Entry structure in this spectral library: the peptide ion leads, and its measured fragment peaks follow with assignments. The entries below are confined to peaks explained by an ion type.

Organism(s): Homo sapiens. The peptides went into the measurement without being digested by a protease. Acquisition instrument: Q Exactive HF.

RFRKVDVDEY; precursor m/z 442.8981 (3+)
(102.055 129) = Imm-E
(136.076 979) = Imm-Y
(182.081 666) = y1+
(187.108 37) = internal-VD-CO
(215.103 24) = internal-VD
(217.083 13) = internal-DE-CO
(245.077 35) = internal-DE
(293.113 138) = y2-H2O+
(393.226 25) = b6-NH3++
(460.281 30) = b3+
(499.781 29) = b8-H2O++
(564.301 25) = b9-H2O++
(785.437 12) = b6-NH3+
(802.467 333) = b6+
(901.534 70) = b7+
(988.563 16) = a8+
(999.538 121) = b8-NH3+
(1016.563 999) = b8+
(1117.610 208) = a9+
(1128.579 98) = b9-NH3+
(1145.605 587) = b9+
Certainty: 0.99

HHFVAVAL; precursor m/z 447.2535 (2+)
(72.082 799) = Imm-V
(86.097 999) = Imm-L/I
(110.072 130) = Imm-H
(120.081 888) = Imm-F
(132.102 252) = y1+
(143.118 36) = internal-VA-CO
(171.113 22) = internal-VA
(203.140 154) = y2+
(275.126 115) = b2+
(404.184 36) = b3-H2O+
(422.194 37) = b3+
(455.241 30) = internal-HFVA
(521.264 40) = b4+
(592.299 148) = b5+
(691.369 28) = b6+
Certainty: 0.99

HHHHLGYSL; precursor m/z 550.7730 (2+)
(86.097 362) = Imm-L/I
(110.072 999) = Imm-H
(132.102 98) = y1+
(136.076 247) = Imm-Y
(201.123 47) = y2-H2O+
(219.134 165) = y2+
(247.130 92) = a2+
(275.125 374) = b2+
(308.124 45) = internal-GYS
(360.177 44) = b6++
(394.174 249) = b3-H2O+
(412.183 103) = b3+
(421.209 30) = y4-H2O+
(662.326 45) = b5+
(689.360 89) = y6+
(826.425 66) = y7+
(963.482 44) = y8+
Certainty: 0.99